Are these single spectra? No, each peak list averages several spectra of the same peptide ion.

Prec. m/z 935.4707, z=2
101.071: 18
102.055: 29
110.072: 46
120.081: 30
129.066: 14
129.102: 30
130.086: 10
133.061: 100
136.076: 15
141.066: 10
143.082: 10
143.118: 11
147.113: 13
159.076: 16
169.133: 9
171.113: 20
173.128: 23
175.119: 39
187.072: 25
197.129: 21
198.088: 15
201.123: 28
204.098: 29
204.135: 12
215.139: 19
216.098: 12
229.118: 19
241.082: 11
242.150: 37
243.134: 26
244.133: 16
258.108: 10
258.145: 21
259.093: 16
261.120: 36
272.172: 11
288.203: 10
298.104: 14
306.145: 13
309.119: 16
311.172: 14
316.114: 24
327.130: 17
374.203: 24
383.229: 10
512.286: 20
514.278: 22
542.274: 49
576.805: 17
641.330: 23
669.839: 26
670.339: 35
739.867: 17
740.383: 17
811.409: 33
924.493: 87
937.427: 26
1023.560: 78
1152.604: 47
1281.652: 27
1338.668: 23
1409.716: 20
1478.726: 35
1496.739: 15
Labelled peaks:
  133.06 y1 +N
  204.10 y2 +A
  261.12 y3 +G
  374.20 y4 +I
  159.08 b2 +SA
  306.15 b3 +F
  542.27 b5 +VH
  811.41 b8 +PTA
  924.49 b9 +I
  1023.56 b10 +V
  512.29 b10²⁺
  1152.60 b11 +E
  576.81 b11²⁺
  1281.65 b12 +E
  641.33 b12²⁺
  1338.67 b13 +G
  669.84 b13²⁺
  1409.72 b14 +A
  1496.74 b15 +S
  187.07 y2-NH3
  141.07 b2-H2O
  1478.73 b15-H2O
  739.87 b15-H2O²⁺
  514.28 a5
  101.07 internal-GA-CO
  129.07 internal-GA
  143.12 internal-IG-CO
  171.11 internal-IG
  173.13 internal-SI-CO
  198.09 internal-GAS-H2O
  201.12 internal-SI
  216.10 internal-GAS
  229.12 internal-VE
  241.08 internal-EE-H2O
  242.15 internal-IGA
  258.11 internal-EGA
  258.15 internal-SIG
  259.09 internal-EE
  298.10 internal-EEG-H2O
  316.11 internal-EEG
  383.23 internal-PTAI
  102.06 imm E
  110.07 imm H
  120.08 imm F
  670.34 b13²⁺ iso1
Candidate: SAFVHPTAIVEEGASIGAN (99%)
PTMs: none
Elemental formula: C82H128N22O28
Cleavages seen: 14 of 18
Source protein: Acyl-[acyl-carrier-protein]--UDP-N-acetylglucosamine O-acyltransferase (lpxA, P0A722)
Species: Escherichia coli
Residues the ladder does not order: S1-A2, V4-H5, P6-A8

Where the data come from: The biological source of the sample is Escherichia coli. Fragmentation method: HCD.